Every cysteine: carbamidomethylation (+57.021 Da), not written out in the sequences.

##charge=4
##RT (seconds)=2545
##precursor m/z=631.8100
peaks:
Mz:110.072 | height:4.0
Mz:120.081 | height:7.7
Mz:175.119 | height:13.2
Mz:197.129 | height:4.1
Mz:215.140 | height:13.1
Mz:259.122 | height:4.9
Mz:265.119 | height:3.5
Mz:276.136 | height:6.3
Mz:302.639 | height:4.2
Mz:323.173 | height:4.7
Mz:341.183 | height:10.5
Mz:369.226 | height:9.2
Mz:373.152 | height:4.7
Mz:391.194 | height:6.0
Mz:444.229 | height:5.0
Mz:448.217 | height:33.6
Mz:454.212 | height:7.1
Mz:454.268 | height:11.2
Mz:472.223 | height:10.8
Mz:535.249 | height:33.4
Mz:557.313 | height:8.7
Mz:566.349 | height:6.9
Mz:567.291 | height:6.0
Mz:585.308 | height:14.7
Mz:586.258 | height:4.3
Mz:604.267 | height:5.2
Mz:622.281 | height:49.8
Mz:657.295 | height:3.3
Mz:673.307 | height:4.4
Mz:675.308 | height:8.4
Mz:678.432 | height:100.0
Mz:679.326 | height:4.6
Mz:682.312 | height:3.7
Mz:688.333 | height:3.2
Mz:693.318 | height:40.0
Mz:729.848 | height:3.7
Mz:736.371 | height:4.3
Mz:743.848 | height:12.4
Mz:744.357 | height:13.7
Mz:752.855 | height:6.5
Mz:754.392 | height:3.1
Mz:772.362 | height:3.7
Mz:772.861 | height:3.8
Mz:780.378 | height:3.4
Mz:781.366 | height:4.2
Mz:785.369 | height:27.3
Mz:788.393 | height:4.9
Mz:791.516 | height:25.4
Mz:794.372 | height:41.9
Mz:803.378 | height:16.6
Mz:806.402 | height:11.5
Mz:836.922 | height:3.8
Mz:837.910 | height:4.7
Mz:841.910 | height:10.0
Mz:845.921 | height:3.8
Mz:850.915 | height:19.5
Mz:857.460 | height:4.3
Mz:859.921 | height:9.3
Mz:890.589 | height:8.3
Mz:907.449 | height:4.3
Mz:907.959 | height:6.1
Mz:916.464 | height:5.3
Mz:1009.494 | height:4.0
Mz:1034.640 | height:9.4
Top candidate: EIFQVHWSPHNETILASSGTDR (near certain, 99%)
Modifications: none
Calculated mass: 2523.2142 Da
Precursor mass error: -1.3 ppm
Intensity explained: 52%
Bond coverage: 11 of 21
Source protein: Histone-binding protein RBBP7 (RBBP7, Q16576)
Location: 318-339
Species: Homo sapiens
Measured neutral mass: 2523.211 Da
Marked peaks:
* 110.07 = immonium H
* 120.08 = immonium F
* 175.12 = y1+
* 215.14 = a2+
* 259.12 = y5-H2O++
* 276.14 = internal FQ
* 302.64 = y6-H2O++
* 391.19 = y3+
* 448.22 = y4+
* 535.25 = y5+
* 604.27 = y6-H2O+
* 622.28 = y6+
* 675.31 = y7-H2O+
* 679.33 = b11-H2O++
* 688.33 = b11++
* 693.32 = y7+
* 743.85 = b12-H2O++
* 752.86 = b12++
* 754.39 = b6+
* 788.39 = y8-H2O+
* 794.37 = b13-H2O++
* 803.38 = b13++
* 806.40 = y8+
* 850.92 = b14-H2O++
* 859.92 = b14++
* 907.45 = b15-H2O++
* 907.96 = b15-H2O++ 13C
* 916.46 = b15++
* 1009.49 = b8-H2O+
Likely interfering peptide: MPGSVIPPPLVR [z=2] - b5+ 472.22, b6+ 585.31, y6+ 678.43, y7+ 791.52, y8+ 890.59, y10+ 1034.64

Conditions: Source organism: Homo sapiens. Precursor fragmentation: HCD.